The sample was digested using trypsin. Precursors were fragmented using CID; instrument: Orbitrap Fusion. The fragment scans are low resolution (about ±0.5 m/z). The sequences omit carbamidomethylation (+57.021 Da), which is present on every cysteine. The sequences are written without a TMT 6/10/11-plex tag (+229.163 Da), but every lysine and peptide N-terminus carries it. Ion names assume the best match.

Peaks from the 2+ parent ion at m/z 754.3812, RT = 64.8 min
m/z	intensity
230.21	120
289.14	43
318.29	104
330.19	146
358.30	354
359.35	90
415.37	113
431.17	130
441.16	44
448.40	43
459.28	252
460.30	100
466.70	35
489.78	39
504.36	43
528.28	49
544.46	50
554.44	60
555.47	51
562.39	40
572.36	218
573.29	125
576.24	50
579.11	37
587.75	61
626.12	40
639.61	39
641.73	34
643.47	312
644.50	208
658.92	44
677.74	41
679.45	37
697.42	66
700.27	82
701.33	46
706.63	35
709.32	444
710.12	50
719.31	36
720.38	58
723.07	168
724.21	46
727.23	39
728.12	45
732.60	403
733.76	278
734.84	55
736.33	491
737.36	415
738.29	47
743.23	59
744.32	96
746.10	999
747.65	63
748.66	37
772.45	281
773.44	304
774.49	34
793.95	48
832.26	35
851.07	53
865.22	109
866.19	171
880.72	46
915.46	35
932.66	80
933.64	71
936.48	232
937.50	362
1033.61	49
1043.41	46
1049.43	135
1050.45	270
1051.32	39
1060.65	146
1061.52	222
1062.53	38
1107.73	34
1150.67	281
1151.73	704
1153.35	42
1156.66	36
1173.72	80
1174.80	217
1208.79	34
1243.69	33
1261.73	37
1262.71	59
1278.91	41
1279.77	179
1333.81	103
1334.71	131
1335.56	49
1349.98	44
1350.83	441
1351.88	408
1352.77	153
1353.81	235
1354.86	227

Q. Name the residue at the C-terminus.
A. The residue is arginine (R).

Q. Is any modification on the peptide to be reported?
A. No reportable modification.

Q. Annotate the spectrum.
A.
448.40,y3
576.24,y4
736.33,y5
936.48,y7
1049.43,y8
1150.67,y9
358.30,b1
459.28,b2
572.36,b3
643.47,b4
772.45,b5
1060.65,b7
1173.72,b8
1333.81,b9
719.31,y5-NH3
554.44,b3-H2O
915.46,b6-NH3
1156.66,b8-NH3
330.19,a1
544.46,a3
431.17,y3-NH3 or a2
359.35,b1 isotope
460.30,b2 isotope

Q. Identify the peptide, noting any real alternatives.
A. QTLAECQLCR (prob. 99%)

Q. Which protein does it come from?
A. Kinesin-like protein (PAPYR_725, A0ABQ8UVW2), residues 343 to 352.

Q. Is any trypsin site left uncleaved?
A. None.

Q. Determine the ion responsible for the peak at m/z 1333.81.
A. mz=1333.81; ion=b9; description=the first 9 residues (QTLAECQLC), charge 1+